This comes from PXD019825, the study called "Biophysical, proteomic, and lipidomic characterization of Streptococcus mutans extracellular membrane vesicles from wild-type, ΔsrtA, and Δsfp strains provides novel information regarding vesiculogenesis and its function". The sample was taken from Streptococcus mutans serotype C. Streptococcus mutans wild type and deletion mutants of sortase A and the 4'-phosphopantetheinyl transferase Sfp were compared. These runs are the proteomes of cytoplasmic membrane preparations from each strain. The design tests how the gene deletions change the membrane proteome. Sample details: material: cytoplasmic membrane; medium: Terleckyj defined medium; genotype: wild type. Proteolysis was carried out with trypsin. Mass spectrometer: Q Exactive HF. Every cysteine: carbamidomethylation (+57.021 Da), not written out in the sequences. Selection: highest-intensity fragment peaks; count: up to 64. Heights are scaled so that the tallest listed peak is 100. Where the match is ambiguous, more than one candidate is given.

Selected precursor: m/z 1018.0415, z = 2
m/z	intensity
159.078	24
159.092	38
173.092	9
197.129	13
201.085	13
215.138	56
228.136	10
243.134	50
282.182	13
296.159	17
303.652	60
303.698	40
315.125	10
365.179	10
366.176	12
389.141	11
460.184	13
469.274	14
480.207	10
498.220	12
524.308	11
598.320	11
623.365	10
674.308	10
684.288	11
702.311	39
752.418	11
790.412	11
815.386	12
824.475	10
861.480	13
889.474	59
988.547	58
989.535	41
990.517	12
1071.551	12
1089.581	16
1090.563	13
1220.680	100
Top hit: EIASDWLPLAIEVEHVTL (very likely)
Modified residues: none; Monoisotopic mass: 2034.0674 Da; Precursor mass error: +0.5 ppm; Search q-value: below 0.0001; Residues the ladder does not order: E1-I2, A3-W6, P8-V13, H15-L18
Annotation: imm W 159.092 | a2 215.138 | b2 243.134 | int PLA 282.182 | b3-H2O 296.159 | int VEH 366.176 | int SDW 389.141 | int ASDW 460.184 | y4 469.274 | b5-H2O 498.220 | int PLAIE 524.308 | y5 598.320 | a6 674.308 | b6-H2O 684.288 | b6 702.311 | b7 815.386 | y11 1220.680